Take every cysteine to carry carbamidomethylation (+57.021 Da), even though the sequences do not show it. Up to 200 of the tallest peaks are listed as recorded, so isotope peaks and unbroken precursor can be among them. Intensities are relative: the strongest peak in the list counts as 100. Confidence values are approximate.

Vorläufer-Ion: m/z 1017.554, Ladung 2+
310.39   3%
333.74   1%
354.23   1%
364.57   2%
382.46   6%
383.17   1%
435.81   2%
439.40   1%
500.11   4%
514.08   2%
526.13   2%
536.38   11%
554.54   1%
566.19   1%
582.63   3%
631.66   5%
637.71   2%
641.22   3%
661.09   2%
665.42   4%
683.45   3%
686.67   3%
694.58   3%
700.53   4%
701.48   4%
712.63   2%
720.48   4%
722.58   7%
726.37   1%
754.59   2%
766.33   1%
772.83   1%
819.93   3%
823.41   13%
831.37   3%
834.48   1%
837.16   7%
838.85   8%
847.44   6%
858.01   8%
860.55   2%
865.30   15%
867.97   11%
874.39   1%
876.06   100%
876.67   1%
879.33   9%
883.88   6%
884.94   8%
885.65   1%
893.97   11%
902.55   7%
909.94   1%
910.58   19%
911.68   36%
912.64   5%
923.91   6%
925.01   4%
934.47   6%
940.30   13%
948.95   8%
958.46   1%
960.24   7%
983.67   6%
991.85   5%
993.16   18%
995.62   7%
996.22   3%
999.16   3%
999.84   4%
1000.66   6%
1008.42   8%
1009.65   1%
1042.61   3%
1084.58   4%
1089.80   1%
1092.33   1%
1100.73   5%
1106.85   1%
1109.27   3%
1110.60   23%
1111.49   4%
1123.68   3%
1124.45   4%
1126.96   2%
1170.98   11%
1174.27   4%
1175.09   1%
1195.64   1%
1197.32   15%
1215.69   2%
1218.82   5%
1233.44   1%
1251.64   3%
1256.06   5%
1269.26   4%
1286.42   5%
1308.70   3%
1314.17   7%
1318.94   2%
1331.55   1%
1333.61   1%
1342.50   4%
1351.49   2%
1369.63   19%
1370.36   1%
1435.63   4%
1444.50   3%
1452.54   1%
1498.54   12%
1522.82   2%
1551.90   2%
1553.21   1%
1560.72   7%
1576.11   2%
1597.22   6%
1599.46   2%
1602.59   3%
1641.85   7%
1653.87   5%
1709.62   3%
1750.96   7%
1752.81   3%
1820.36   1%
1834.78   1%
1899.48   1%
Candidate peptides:
#1 IVAPGGAVTASSLSTGETFLR - 99%
Mods: none | Calculated mass: 2033.0793 Da | Cleavages seen: 8 of 20 | From protein: LD-carboxypeptidase (M408DRAFT_331364, A0A0C2WFT0) | Protein's organism: Serendipita vermifera | Measured neutral mass: 2033.093 Da | Order taken from the database: I1-V2, G5-A10, S12-L13, T15-E17, T18-R21
What each peak is: y4 at 536.38 | y7 at 823.41 | y8 at 910.58 | y10 at 1110.60 | y11 at 1197.32 | y17 at 1653.87 | y18 at 1750.96 | y18^2 at 876.06 | y19^2 at 911.68 | b13 at 1124.45 | b17 at 1498.54 | y12-17 at 1251.64 | y13 or b16 at 1369.63 | parent-18^2 at 1008.42 | y10 iso1 at 1111.49

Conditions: Species sampled: Serendipita vermifera MAFF 305830. Recorded for this sample: method: 2D LC-MS/MS, LTQ Orbitrap. Digestion: trypsin. Low-resolution MS/MS; allow 0.5 m/z on fragment masses.